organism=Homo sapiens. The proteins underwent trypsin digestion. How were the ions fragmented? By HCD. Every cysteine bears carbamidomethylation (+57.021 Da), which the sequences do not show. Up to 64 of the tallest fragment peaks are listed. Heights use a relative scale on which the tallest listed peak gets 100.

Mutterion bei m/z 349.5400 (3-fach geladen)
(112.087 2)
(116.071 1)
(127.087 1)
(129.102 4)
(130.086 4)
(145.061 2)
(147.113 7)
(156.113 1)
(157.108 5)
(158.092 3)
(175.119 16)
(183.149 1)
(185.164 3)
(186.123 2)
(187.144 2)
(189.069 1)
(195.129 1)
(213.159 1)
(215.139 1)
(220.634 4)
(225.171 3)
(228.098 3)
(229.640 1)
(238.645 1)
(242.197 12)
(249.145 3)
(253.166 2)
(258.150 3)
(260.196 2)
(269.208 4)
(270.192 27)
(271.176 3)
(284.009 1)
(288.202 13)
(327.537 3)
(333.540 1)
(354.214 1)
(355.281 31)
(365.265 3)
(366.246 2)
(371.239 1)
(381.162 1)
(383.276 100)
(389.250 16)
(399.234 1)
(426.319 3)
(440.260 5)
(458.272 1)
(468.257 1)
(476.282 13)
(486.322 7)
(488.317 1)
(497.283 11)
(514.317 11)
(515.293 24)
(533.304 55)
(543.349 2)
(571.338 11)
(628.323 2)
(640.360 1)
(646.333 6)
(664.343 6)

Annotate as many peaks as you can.
175.119 is y1 +R, 288.202 is y2 +L, 389.250 is y3 +T, 195.129 is y3++, 476.282 is y4 +S, 238.645 is y4++, 533.304 is y5 +G, 664.343 is y6 +M, 270.192 is b2 +RI, 383.276 is b3 +L, 514.317 is b4 +M, 571.338 is b5 +G, 157.108 is y1-H2O, 158.092 is y1-NH3, 271.176 is y2-NH3, 371.239 is y3-H2O, 186.123 is y3-H2O++, 458.272 is y4-H2O, 229.640 is y4-H2O++, 515.293 is y5-H2O, 258.150 is y5-H2O++, 646.333 is y6-H2O, 253.166 is b2-NH3, 127.087 is b2-NH3++, 365.265 is b3-H2O, 366.246 is b3-NH3, 640.360 is b6-H2O, 242.197 is a2, 355.281 is a3, 486.322 is a4, 145.061 is int. GS, 187.144 is int. TL-CO, 189.069 is int. MG, 215.139 is int. TL, 112.087 is imm(R-NH3)

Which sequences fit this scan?
RILMGSTLR
Conf.: 0.90